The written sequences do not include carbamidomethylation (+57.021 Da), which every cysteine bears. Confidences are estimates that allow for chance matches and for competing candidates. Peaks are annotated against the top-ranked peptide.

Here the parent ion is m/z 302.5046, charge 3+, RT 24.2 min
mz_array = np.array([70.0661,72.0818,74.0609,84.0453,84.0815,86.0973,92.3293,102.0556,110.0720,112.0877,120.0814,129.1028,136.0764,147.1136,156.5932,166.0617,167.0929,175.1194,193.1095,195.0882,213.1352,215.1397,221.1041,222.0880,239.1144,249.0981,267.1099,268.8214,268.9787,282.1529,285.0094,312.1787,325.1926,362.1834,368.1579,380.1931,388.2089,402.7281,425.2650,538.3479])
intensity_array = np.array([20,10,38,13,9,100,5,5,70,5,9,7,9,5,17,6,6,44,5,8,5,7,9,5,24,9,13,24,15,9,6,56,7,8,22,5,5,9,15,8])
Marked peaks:
175.1194 y1
312.1787 y2
156.5932 y2^2
425.2650 y3
213.1352 y3^2
538.3479 y4
402.7281 y6^2
268.8214 y6^3
239.1144 b2
368.1579 b3
325.1926 y5-H2O^2
221.1041 b2-H2O
74.0609 a1
249.0981 int(HE-H2O)
267.1099 int(HE)
362.1834 int(HEL-H2O)
380.1931 int(HEL)
84.0453 imm. E-H2O
86.0973 imm. L/I
102.0556 imm. E
110.0720 imm. H
112.0877 imm. R-NH3
Possible identities:
1. THELLHR (prob. 0.99)
Precursor mass error: +4.5 ppm
Protein's organism: Mus musculus
Neutral mass: 904.492 Da
Residues the ladder does not order: none

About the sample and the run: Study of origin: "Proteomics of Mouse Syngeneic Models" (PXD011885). Origin (species): Mus musculus. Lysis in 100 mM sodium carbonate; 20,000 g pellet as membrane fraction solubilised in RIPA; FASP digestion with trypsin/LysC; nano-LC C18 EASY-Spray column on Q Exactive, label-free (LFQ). The protease here was trypsin. Acquired on Q Exactive with HCD.